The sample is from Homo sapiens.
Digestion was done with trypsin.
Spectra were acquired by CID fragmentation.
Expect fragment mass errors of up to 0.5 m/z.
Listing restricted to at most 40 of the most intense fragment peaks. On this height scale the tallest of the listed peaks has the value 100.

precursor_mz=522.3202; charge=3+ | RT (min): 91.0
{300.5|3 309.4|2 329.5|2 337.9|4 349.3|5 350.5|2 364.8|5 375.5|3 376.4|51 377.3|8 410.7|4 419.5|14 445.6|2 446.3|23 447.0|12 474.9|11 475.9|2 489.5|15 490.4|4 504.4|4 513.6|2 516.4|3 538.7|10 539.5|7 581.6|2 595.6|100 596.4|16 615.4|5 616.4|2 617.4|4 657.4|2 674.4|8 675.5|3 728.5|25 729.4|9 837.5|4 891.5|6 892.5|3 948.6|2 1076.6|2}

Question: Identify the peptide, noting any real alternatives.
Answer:
1. [TMT6plex]-ASNLLYGQLK[TMT6plex] (prob. 99%)

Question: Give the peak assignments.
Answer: 376.4 -> y1, 489.5 -> y2, 617.4 -> y3, 309.4 -> y3^2, 674.4 -> y4, 337.9 -> y4^2, 837.5 -> y5, 419.5 -> y5^2, 615.4 -> b4, 728.5 -> b5, 364.8 -> b5^2, 891.5 -> b6, 446.3 -> b6^2, 948.6 -> b7, 474.9 -> b7^2, 1076.6 -> b8, 538.7 -> b8^2, 595.6 -> b9^2, 657.4 -> y4-NH3, 516.4 -> precursor-H2O^3, 377.3 -> y1+i, 490.4 -> y2+i, 616.4 -> b4+i, 675.5 -> y4+i, 729.4 -> b5+i, 892.5 -> b6+i

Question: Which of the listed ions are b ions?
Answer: b4, b5, b6, b7, b8 and b9.

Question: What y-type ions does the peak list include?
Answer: y1, y2, y3, y4 and y5.

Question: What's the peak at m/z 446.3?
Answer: The signal at m/z 446.3 corresponds to b6^2, namely the first 6 residues (ASNLLY), charge 2+.

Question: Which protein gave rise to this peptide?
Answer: DnaJ homolog subfamily C member 10 (DNAJC10, Q8IXB1), residues 493 to 502.